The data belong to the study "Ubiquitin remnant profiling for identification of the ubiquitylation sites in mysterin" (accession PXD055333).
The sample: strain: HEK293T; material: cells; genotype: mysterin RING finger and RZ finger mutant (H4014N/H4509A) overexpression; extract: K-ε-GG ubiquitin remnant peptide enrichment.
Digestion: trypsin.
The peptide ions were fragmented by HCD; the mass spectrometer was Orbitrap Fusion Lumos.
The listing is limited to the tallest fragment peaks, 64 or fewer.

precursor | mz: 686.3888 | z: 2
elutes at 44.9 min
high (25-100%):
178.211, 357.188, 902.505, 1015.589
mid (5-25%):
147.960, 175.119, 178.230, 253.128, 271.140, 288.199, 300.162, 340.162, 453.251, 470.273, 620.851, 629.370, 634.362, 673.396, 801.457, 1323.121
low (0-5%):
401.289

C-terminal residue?
Arginine [R].

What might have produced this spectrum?
* NK(+114.04)ITQSNAILR 0.99

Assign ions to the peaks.
y_1 175.119
y_2 288.199
y_3 401.289
y_6 673.396
y_7 801.457
y_8 902.505
y_9 1015.589
y_10++ 629.370
b_2 357.188
b_3 470.273
y_10-NH3++ 620.851
b_2-NH3 340.162
b_3-NH3 453.251

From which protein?
Glutathione S-transferase Mu 3 (GSTM3, P21266), residues 72 to 82.

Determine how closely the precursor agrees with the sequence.
Compared with the calculated m/z (686.3888), the error amounts to 0.0 ppm.

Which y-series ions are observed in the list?
y1, y2, y3, y6, y7, y8, y9 and y10.

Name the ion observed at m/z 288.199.
m/z 288.199 represents y_2, namely the last 2 residues (LR), charge 1+.